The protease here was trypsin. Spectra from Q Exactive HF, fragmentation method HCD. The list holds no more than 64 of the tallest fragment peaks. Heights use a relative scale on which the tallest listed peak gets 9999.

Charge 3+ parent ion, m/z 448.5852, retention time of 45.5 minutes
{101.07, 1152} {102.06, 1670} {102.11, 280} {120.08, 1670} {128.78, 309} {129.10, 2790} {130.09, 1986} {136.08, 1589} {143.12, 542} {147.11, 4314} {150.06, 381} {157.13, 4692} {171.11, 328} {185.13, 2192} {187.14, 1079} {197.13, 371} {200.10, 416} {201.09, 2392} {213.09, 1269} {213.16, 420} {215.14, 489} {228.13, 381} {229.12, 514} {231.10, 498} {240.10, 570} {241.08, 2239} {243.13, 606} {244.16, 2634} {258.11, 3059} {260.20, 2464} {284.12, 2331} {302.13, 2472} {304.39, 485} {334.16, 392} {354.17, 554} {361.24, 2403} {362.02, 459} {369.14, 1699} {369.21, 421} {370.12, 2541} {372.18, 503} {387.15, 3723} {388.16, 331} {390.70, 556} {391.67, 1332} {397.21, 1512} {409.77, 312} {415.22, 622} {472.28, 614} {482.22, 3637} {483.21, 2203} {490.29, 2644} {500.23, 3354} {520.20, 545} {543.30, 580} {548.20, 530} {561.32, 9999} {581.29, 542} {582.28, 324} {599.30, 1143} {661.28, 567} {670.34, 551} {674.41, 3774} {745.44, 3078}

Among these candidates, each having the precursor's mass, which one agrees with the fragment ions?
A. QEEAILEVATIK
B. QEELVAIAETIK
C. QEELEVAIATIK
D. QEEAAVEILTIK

Final answer: B, QEELVAIAETIK. A count of matched b and y ions gives 5 for A, 12 for B, 6 for C and 5 for D.

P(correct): 0.99
Assignments: 101.07 a_1; 102.06 immonium E; 129.10 y_1-H2O; 130.09 y_1-NH3; 143.12 int(VA-CO); 147.11 y_1; 157.13 int(AI-CO); 171.11 int(VA); 185.13 int(AI); 187.14 int(TI-CO); 197.13 int(TI-H2O); 201.09 int(AE); 213.09 int(ET-H2O); 213.16 int(LV); 215.14 int(TI); 231.10 int(ET); 240.10 b_2-H2O; 241.08 b_2-NH3; 243.13 int(EL); 258.11 b_2; 260.20 y_2; 284.12 int(AET-H2O); 302.13 int(AET); 354.17 int(EEL-H2O); 361.24 y_3; 369.14 b_3-H2O; 370.12 b_3-NH3; 372.18 int(EEL); 387.15 b_3; 415.22 int(IAET); 472.28 y_4-H2O; 482.22 b_4-H2O; 483.21 b_4-NH3; 490.29 y_4; 500.23 b_4; 561.32 y_5; 581.29 b_5-H2O; 582.28 b_5-NH3; 599.30 b_5; 670.34 b_6; 674.41 y_6; 745.44 y_7